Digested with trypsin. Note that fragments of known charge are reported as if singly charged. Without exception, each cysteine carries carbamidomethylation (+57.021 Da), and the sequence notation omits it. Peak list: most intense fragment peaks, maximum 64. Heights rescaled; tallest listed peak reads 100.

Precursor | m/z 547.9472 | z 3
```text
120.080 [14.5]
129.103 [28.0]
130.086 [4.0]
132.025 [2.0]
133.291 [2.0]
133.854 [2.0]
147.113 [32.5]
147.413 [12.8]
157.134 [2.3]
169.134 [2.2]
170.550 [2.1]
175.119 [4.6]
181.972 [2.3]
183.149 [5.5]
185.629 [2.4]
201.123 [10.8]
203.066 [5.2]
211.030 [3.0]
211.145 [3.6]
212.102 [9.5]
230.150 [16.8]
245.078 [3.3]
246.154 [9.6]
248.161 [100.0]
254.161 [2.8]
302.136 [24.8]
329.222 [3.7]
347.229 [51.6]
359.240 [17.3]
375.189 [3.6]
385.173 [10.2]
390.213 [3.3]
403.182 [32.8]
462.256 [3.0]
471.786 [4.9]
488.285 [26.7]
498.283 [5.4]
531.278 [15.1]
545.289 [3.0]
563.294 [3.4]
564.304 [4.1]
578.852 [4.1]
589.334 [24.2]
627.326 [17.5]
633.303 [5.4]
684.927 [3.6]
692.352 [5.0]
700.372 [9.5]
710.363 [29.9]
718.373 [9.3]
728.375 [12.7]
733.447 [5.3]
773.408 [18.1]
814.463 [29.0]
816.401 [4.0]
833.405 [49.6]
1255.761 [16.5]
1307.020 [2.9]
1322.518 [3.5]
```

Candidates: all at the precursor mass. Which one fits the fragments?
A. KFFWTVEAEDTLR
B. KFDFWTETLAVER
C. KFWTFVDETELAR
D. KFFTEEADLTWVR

C fits best.

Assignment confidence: 99%
Fragment assignments:
175.119 y1 +R
246.154 y2 +A
359.240 y3 +L
488.285 y4 +E
589.334 y5 +T
718.373 y6 +E
833.405 y7 +D
462.256 b3 +KFW
563.294 b4 +T
710.363 b5 +F
700.372 y6-H2O
545.289 b4-H2O
692.352 b5-H2O
633.303 b10-H2O 2+
120.080 imm F